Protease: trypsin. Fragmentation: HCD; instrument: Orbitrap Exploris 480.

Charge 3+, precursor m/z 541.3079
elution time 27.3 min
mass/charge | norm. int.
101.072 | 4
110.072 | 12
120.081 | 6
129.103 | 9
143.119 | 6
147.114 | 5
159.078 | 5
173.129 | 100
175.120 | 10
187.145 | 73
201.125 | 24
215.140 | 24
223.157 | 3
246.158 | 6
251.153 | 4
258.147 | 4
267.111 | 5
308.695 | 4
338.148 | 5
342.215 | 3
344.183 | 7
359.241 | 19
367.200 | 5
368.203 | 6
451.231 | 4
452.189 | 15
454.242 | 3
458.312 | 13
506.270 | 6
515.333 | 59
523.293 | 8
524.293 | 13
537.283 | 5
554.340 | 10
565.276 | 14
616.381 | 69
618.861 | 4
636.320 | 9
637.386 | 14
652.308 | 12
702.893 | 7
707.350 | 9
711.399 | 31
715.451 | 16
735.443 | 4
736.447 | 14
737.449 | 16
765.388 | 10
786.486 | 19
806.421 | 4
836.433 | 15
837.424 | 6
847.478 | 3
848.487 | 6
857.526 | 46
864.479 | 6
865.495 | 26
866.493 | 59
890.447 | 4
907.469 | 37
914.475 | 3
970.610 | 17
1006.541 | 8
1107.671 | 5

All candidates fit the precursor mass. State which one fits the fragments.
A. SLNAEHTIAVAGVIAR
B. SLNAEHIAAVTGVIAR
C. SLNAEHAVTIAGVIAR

(B)
b and y ions with a match: 12 for A, 22 for B and 12 for C.

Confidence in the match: almost certain, 99%
Ion assignments:
y1: 175.120
y2: 246.158
y3: 359.241
y4: 458.312
y5: 515.333
y6: 616.381
y6^2+: 308.695
y7: 715.451
y8: 786.486
y9: 857.526
y10: 970.610
y11: 1107.671
y11^2+: 554.340
y12^2+: 618.861
y14^2+: 711.399
b2: 201.125
b6: 652.308
b7: 765.388
b8: 836.433
b9: 907.469
b9^2+: 454.242
b10: 1006.541
y3-NH3: 342.215
y14-NH3^2+: 702.893
b9-NH3: 890.447
a2: 173.129
int TG: 159.078
int HI-CO: 223.157
int HI: 251.153
int VTG: 258.147
int EH: 267.111
int AEH: 338.148
int AEHI: 451.231
int NAEH: 452.189
immonium H: 110.072
Looks chimeric with: TLEVIGVGYK, charge 2, m/z 539.81; its peaks: y1 147.114, b2 215.140, b3 344.183, y3 367.200, y5 523.293, y7 735.443